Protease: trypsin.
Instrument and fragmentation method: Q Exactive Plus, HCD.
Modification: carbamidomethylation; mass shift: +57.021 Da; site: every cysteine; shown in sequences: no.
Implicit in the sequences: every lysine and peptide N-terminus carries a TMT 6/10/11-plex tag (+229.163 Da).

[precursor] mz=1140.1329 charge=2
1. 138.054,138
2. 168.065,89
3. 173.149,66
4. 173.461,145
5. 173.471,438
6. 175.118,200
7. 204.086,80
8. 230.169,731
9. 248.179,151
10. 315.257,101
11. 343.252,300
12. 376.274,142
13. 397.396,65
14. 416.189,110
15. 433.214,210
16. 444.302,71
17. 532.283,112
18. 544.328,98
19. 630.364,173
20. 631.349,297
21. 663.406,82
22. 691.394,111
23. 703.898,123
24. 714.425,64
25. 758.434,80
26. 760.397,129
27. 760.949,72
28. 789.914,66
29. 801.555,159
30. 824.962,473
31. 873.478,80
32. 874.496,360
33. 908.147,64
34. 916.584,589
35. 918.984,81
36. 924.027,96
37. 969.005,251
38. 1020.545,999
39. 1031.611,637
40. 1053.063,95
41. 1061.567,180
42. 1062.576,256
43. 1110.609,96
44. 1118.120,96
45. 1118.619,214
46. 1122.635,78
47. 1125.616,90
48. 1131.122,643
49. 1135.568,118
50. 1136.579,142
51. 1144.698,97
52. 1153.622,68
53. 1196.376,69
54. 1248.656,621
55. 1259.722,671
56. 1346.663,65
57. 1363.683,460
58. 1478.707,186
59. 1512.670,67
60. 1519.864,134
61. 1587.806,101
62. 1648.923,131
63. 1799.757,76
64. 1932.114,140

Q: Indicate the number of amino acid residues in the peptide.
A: The peptide has 17 residues.

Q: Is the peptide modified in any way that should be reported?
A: Modifications to report: none.

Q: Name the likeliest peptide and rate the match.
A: LTKDDIDFIEVVGGGSR
How sure: 0.99

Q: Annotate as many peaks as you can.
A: y1 (175.118) | tag ion (230.169) | a1 (315.257) | b1 (343.252) | y5-NH3 (416.189) | y5 (433.214) | b2 (444.302) | y6 (532.283) | y7 (631.349) | b8(2+) (703.898) | y8 (760.397) | b3 (801.555) | b10(2+) (824.962) | y9 (873.478) | b11(2+) (874.496) | b4 (916.584) | b12(2+) (924.027) | y16(2+) (969.005) | y10 (1020.545) | b5 (1031.611) | parent-H2O(2+) (1131.122) | y11 (1135.568) | y11 iso1 (1136.579) | b6 (1144.698) | y12 (1248.656) | b7 (1259.722) | y13-NH3 (1346.663) | y13 (1363.683) | y14 (1478.707) | b9 (1519.864) | b10 (1648.923)